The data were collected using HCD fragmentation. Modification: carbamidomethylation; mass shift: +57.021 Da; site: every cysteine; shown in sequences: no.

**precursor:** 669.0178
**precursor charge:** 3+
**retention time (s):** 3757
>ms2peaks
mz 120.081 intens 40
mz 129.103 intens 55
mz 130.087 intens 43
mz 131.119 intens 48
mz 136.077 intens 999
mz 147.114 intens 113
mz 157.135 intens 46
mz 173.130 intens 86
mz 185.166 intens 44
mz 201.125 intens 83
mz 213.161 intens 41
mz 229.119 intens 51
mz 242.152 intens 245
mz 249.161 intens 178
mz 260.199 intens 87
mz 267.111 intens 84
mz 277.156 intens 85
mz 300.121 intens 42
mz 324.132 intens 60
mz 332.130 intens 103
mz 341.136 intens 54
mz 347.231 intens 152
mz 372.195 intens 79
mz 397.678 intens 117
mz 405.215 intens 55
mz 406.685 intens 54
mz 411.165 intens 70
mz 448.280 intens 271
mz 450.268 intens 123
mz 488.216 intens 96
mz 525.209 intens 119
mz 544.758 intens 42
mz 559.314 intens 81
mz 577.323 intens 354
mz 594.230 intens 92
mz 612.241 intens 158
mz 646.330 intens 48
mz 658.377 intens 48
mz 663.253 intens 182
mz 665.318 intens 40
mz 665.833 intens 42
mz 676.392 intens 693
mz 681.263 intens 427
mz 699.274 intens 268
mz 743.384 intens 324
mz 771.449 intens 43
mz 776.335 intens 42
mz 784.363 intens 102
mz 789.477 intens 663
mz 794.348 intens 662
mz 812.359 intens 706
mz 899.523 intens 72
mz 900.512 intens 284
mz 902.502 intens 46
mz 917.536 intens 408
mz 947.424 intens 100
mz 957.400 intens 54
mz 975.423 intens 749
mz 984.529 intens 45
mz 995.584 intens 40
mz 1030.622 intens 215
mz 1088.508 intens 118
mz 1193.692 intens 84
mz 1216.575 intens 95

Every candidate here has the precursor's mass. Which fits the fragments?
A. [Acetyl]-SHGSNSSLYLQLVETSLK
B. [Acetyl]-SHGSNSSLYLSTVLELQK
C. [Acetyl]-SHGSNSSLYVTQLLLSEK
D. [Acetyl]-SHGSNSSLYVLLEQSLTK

A - [Acetyl]-SHGSNSSLYLQLVETSLK.

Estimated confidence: secure
Peak assignments:
  129.103 y1-18
  130.087 y1-17
  136.077 Imm-Y
  147.114 y1
  173.130 internal SL-28
  185.166 internal LV-28
  201.125 internal SL
  213.161 internal LV
  229.119 internal VE
  242.152 internal LQ
  249.161 internal LY-28
  260.199 y2
  267.111 b2
  277.156 internal LY
  324.132 b3
  341.136 b7-18(2+)
  347.231 y3
  397.678 b8-18(2+)
  405.215 internal YLQ
  406.685 b8(2+)
  411.165 b4
  448.280 y4
  450.268 y8-18(2+)
  488.216 b9(2+)
  525.209 b5
  544.758 b10(2+)
  559.314 y5-18
  577.323 y5
  594.230 b6-18
  612.241 b6
  658.377 y6-18
  676.392 y6
  681.263 b7-18
  699.274 b7
  784.363 a8
  789.477 y7
  794.348 b8-18
  812.359 b8
  899.523 y8-18
  900.512 y8-17
  917.536 y8
  947.424 a9
  975.423 b9
  1030.622 y9
  1088.508 b10
  1193.692 y10
  1216.575 b11